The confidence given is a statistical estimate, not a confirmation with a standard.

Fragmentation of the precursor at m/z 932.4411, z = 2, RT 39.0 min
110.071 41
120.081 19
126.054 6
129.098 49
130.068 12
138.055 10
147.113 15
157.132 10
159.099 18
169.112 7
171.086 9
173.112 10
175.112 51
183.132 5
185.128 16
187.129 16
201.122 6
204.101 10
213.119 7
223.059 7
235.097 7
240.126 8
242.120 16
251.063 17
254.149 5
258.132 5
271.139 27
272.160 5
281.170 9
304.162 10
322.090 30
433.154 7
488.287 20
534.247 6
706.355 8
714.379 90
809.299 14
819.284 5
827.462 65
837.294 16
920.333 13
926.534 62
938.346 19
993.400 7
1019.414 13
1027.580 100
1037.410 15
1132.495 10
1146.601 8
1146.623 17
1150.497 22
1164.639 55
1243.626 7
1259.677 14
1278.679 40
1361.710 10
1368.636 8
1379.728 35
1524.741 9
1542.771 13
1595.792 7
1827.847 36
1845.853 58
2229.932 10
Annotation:
| m/z | ion |
|---|---|
| 1027.580 | y9 |
| 714.379 | y6 |
| 827.462 | y7 |
| 926.534 | y8 |
| 1164.639 | y10 |
| 110.071 | imm(H) |
| 1278.679 | y11 |
| 1379.728 | y12 |
| 322.090 | b3 |
| 1150.497 | b10 |
| 488.287 | y4 |
| 938.346 | b8 |
| 1146.623 | y10-H2O |
| 185.128 | internal-AL |
| 837.294 | b7 |
| 1037.410 | b9 |
| 1019.414 | b9-H2O |
| 920.333 | b8-H2O |
| 304.162 | y2 |
| 1132.495 | b10-H2O |
| 157.132 | internal-AL-CO |
| 1361.710 | y12-H2O |
| 223.059 | a2 |
| 201.122 | internal-TV |
| 819.284 | b7-H2O |
Call: TC[Methylthio]AYTNHTVLPEALER 0.99
Chemical formula: C79H126N22O26S2; Monoisotopic mass: 1862.8655 Da; Mass error: +1.1 ppm; Explained intensity: 57%; Bonds covered: 10 of 15; Measured neutral mass: 1862.868 Da; Residues whose order the peaks leave open: T1-A3, P11-E12, A13-L14, E15-R16

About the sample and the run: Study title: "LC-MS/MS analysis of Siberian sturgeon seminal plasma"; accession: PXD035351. Biological source: Acipenser baerii. Sample details: material: seminal plasma; treatment: LH-RH injection. Protease: trypsin. MS instrument: Orbitrap Exploris 480.